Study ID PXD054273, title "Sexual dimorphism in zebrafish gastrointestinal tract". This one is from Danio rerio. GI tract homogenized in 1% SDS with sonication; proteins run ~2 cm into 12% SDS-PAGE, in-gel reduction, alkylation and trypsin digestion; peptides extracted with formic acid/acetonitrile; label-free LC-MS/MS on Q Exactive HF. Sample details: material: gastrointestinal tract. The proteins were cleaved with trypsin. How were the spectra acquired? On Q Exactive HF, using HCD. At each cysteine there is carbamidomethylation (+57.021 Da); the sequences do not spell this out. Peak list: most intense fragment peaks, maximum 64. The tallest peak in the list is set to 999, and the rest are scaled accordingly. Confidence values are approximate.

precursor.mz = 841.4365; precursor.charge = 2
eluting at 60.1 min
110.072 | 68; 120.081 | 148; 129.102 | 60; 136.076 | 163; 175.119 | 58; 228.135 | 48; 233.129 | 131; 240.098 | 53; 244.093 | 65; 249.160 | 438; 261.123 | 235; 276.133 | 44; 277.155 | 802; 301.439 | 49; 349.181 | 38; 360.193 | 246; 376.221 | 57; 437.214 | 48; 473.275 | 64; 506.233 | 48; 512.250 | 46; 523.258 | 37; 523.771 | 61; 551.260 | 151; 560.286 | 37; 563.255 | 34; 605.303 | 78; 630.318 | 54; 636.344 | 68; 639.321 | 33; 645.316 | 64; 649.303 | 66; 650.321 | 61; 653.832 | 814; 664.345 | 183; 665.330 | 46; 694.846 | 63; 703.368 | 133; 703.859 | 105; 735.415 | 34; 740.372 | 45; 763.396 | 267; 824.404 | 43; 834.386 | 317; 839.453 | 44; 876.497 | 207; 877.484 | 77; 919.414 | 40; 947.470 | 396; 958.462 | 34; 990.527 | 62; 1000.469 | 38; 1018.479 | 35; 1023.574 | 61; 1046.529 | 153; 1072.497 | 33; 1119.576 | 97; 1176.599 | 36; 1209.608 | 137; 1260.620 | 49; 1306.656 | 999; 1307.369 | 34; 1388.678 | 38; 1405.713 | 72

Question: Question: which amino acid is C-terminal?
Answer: Residue: arginine (R).

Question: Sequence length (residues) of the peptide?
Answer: 14 residues long.

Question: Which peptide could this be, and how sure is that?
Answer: IYVPYVIANHYSSR
ID confidence: 0.99
Runners-up: none found

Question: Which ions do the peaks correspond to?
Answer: H immonium (110.072), Y immonium (136.076), y1 (175.119), internal PY-CO (233.129), a2 (249.160), internal PY (261.123), b2 (277.155), y3 (349.181), internal YVP (360.193), b3 (376.221), b4 (473.275), y4 (512.250), internal YVPY (523.258), y9 2+ (523.771), y10 2+ (605.303), b5 (636.344), y11-NH3 2+ (645.316), y5 (649.303), y11 2+ (653.832), y12-NH3 2+ (694.846), y12 2+ (703.368), b6 (735.415), y7 (834.386), y8 (947.470), y9 (1046.529), y10 (1209.608), y11 (1306.656), y12-NH3 (1388.678), y12 (1405.713)

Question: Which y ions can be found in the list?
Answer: y1, y3, y4, y5, y7, y8, y9, y10, y11 and y12.

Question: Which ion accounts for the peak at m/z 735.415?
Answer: The peak at m/z 735.415 comes from b6, that is, the first 6 residues (IYVPYV), charge 1+.

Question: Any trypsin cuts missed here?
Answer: Zero missed sites.

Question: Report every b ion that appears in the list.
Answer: b2, b3, b4, b5 and b6.